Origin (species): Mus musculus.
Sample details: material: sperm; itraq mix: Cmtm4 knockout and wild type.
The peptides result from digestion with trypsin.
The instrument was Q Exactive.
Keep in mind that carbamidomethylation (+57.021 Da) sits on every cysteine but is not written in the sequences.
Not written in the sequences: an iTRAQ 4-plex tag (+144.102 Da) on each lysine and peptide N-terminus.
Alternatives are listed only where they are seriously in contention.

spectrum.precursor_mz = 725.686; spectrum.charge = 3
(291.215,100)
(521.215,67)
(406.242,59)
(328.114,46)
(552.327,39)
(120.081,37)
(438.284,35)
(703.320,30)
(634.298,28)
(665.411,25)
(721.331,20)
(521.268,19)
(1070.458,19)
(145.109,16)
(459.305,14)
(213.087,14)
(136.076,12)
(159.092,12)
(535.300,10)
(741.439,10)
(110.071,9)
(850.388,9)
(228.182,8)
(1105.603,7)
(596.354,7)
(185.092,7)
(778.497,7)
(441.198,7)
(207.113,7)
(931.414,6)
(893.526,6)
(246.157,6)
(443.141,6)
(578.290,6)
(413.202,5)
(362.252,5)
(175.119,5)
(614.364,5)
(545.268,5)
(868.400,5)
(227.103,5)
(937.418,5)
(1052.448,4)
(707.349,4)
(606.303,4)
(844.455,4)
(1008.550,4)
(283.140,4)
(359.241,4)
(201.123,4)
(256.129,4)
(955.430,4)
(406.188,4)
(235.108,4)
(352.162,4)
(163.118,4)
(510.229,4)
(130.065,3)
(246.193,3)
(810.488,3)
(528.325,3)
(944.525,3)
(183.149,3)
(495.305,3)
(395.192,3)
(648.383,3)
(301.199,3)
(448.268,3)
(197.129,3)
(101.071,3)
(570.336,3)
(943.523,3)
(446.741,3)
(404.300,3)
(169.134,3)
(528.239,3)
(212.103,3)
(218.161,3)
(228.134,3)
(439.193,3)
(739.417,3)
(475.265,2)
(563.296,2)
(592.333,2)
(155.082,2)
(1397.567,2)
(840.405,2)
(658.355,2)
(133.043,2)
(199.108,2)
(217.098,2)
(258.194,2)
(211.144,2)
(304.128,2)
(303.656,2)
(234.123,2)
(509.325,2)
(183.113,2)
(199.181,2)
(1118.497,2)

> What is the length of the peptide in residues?
Number of residues: 16.

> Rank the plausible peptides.
#1 TCDISFSDPDDLLNFK | almost certain

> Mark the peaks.
- y1, 291.22
- b3, 521.22
- internal DPD, 328.11
- y3, 552.33
- imm. F, 120.08
- y2, 438.28
- b5-H2O, 703.32
- b4, 634.30
- y4, 665.41
- b5, 721.33
- b8, 1070.46
- intact tag, 145.11
- internal DP, 213.09
- y3-NH3, 535.30
- b6-H2O, 850.39
- y8, 1105.60
- internal DP-CO, 185.09
- y5, 778.50
- internal PDDL, 441.20
- internal SF-CO, 207.11
- y6, 893.53
- b1, 246.16
- internal DPDD, 443.14
- b6, 868.40
- b7-H2O, 937.42
- b8-H2O, 1052.45
- a4, 606.30
- y7, 1008.55
- internal IS, 201.12
- b7, 955.43
- b2, 406.19
- internal SF, 235.11
- y4-NH3, 648.38
- a1, 218.16
- internal LN, 228.13
- b11, 1397.57
- a6, 840.41
- imm. C(cam), 133.04
- internal SF-H2O, 217.10
- internal IS-H2O, 183.11

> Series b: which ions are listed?
b1, b2, b3, b4, b5, b6, b7, b8 and b11.